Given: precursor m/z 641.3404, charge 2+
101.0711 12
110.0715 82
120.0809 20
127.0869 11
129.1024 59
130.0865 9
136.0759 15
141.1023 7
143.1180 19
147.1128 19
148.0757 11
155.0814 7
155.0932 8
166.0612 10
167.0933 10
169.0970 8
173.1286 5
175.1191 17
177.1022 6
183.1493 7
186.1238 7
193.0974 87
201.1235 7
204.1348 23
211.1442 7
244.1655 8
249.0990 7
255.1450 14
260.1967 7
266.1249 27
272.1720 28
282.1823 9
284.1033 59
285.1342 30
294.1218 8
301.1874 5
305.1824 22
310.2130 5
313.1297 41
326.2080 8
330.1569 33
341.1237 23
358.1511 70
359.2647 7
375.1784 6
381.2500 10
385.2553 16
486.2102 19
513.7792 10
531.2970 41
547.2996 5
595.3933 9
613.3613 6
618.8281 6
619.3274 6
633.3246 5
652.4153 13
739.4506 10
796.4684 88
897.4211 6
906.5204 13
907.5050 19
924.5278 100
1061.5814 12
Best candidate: [Carbamidomethyl]-YHQGSGPILPR
Estimated probability: 80%
Fragment annotation: y9 924.5278, y8 796.4684, a1 193.0974, Imm-H 110.0715, b2 358.1511, y10²⁺ 531.2970, a2 330.1569, y2 272.1720, internal HQ 266.1249, b3 486.2102, y9-NH3 907.5050, y1 175.1191, y3 385.2553, Imm-Y 136.0759, y2-NH3 255.1450, y6 652.4153, y9-H2O 906.5204, Imm-Q 101.0711, y10 1061.5814, internal GP-CO 127.0869, internal GPIL 381.2500, y7 739.4506, y5 595.3933, internal PI 211.1442, internal PI-CO 183.1493, internal GP 155.0814, b8 897.4211

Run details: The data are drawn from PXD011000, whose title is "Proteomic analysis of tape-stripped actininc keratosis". The sample analysed here came from Homo sapiens. Tape-stripped stratum corneum; RapiGest extraction with sonication and heating, TCEP reduction, iodoacetamide alkylation, trypsin digestion, Oasis HLB desalting; label-free LC-MS/MS on Q Exactive. Conditions of this sample: material: skin stratum corneum (tape strip); clinical group: actinic keratosis lesion. The digest was prepared with trypsin. MS2 spectra: HCD, acquired on Q Exactive.